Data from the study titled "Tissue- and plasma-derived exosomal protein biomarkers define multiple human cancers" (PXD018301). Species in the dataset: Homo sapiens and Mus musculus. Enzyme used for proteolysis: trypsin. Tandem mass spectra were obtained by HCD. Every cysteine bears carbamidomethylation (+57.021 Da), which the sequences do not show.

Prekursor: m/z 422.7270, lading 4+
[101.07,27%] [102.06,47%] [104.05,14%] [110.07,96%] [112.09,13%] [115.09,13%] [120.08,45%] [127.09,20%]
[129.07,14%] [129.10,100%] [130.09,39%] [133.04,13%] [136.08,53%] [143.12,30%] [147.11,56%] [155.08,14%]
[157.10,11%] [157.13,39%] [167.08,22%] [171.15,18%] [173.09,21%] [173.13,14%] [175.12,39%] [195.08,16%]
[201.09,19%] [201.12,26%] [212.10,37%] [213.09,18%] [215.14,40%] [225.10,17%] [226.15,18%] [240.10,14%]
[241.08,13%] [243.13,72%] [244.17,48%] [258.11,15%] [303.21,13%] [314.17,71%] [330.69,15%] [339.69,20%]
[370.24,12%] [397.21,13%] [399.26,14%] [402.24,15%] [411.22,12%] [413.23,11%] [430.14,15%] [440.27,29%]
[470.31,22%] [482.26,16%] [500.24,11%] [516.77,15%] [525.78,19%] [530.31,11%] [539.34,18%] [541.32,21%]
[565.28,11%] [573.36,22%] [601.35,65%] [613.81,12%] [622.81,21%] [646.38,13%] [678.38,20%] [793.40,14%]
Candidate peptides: {"LEAIPNSGLDHTHRK": "very strong"}
Elemental formula: C72H118N24O23
Error: -0.8 ppm
Cleavages seen: 10 of 14
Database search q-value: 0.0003
Order not shown by the fragments: L1-E2, I4-N6, G8-L9
Peaks accounted for: [(102.06, "imm E"), (110.07, "imm H"), (112.09, "imm R-NH3"), (129.10, "y1-H2O"), (130.09, "y1-NH3"), (147.11, "y1"), (215.14, "a2"), (243.13, "b2"), (303.21, "y2"), (314.17, "b3"), (330.69, "y5-H2O 2+"), (339.69, "y5 2+"), (397.21, "y6 2+"), (411.22, "int(EAIP)"), (440.27, "y3"), (482.26, "y8 2+"), (516.77, "y9-H2O 2+"), (525.78, "y9 2+"), (541.32, "y4"), (565.28, "b11-H2O 2+"), (622.81, "y11-NH3 2+"), (678.38, "y5"), (793.40, "y6")]